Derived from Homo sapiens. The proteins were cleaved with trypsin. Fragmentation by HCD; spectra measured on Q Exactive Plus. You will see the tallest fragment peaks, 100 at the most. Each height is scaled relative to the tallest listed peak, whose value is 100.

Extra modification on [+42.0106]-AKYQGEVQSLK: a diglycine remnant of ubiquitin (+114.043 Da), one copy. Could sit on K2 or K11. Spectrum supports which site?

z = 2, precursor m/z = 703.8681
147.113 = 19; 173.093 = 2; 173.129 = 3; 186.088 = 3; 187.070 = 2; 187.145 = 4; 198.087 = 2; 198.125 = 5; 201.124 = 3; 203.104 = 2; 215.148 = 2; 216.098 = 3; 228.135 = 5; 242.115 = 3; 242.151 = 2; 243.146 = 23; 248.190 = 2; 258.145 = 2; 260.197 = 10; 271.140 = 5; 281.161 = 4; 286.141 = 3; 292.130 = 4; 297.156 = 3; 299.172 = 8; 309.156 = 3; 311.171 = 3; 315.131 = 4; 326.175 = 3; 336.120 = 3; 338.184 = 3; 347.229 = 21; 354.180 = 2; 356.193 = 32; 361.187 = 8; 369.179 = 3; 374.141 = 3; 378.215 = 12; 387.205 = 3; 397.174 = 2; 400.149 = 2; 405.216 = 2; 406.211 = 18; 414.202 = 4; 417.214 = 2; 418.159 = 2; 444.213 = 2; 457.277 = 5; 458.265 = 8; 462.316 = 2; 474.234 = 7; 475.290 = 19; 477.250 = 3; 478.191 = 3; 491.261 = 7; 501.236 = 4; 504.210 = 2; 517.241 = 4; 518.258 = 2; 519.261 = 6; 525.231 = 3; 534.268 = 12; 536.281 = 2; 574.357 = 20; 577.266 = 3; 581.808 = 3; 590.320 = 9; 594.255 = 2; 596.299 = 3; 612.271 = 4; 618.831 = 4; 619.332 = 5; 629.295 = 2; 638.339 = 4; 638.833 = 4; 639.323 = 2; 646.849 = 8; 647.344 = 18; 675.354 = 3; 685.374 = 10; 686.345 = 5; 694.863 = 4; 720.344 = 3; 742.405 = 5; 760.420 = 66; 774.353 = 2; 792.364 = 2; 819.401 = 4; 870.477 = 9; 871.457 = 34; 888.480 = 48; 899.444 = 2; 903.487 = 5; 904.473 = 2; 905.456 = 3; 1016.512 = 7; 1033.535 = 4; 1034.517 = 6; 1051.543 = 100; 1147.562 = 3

The evidence from y7 at 760.420, y8 at 888.480 and y9 at 1051.543 fits K2 and not K11. Result: site K2, [+42.0106]-AK[+114.0429]YQGEVQSLK.

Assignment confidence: 99%
Fragment assignments: y1 147.113; int. SL-CO 173.129; int. QG 186.088; int. GE 187.070; int. QS-H2O 198.087; int. SL 201.124; int. QS 216.098; int. VQ 228.135; y2 260.197; int. GEV 286.141; int. YQ 292.130; int. QGE 315.131; b2-H2O 338.184; y3 347.229; b2 356.193; int. K[+114.0429]Y-CO 378.215; int. K[+114.0429]Y 406.211; int. QGEV 414.202; int. EVQS 444.213; y4-H2O 457.277; y4-NH3 458.265; y4 475.290; int. YQGE 478.191; a3 491.261; b3 519.261; int. K[+114.0429]YQ 534.268; y5 574.357; y10-H2O++ 638.339; y10-NH3++ 638.833; y10++ 647.344; p-H2O++ 694.863; y7-H2O 742.405; y7 760.420; y8-H2O 870.477; y8-NH3 871.457; y8 888.480; y9-H2O 1033.535; y9-NH3 1034.517; y9 1051.543